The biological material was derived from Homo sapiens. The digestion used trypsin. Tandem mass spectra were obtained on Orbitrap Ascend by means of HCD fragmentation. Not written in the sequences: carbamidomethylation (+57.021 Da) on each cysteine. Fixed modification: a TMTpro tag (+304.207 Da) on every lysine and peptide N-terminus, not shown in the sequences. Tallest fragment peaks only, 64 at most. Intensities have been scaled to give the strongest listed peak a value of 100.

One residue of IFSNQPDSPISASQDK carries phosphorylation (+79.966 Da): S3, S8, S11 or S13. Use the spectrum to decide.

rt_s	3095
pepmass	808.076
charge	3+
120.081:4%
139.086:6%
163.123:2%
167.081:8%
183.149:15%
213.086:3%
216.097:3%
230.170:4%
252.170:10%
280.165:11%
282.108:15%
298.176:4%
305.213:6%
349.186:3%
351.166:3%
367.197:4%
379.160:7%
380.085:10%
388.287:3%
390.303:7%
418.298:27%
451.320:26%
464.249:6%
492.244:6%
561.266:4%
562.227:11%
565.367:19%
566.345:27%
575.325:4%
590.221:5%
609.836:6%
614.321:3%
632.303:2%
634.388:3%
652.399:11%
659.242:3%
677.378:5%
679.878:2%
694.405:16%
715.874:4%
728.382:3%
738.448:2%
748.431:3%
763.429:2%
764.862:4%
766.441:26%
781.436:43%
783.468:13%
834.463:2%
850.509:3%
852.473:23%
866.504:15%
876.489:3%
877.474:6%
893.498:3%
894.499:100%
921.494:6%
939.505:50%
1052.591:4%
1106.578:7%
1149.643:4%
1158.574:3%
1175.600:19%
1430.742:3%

On the basis of y(8)²⁺ at 575.325, y(6) at 939.505 and y(8) at 1149.643, the site that fits is S8, not S11. Take b(3) at 652.399, b(4) at 766.441 and b(5) at 894.499: this evidence fits S8 and not S3. A modification at S8 accounts for y(4) at 781.436, y(5) at 852.473 and y(6) at 939.505, whereas one at S13 does not. Result: site S8, IFSNQPDS[Phospho]PISASQDK.

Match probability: 99%
Identified fragments:
mz,ion
451.320,y(1)
566.345,y(2)
694.405,y(3)
781.436,y(4)
852.473,y(5)
939.505,y(6)
1052.591,y(7)
1149.643,y(8)
575.325,y(8)²⁺
764.862,y(11)²⁺
418.298,b(1)
565.367,b(2)
652.399,b(3)
766.441,b(4)
894.499,b(5)
1106.578,b(7)
677.378,y(3)-NH3
763.429,y(4)-H2O
834.463,y(5)-H2O
921.494,y(6)-H2O
609.836,y(9)-H3PO4²⁺
1430.742,y(11)-H3PO4
715.874,y(11)-H3PO4²⁺
634.388,b(3)-H2O
748.431,b(4)-H2O
876.489,b(5)-H2O
877.474,b(5)-NH3
1175.600,b(8)-H3PO4
390.303,a(1)
738.448,a(4)
866.504,a(5)
213.086,int(PD)
216.097,int(SQ)
280.165,int(PIS-H2O)
298.176,int(PIS)
380.085,int(PDS[Phospho])
590.221,int(PDS[Phospho]PI)
120.081,imm(F)
305.213,intact tag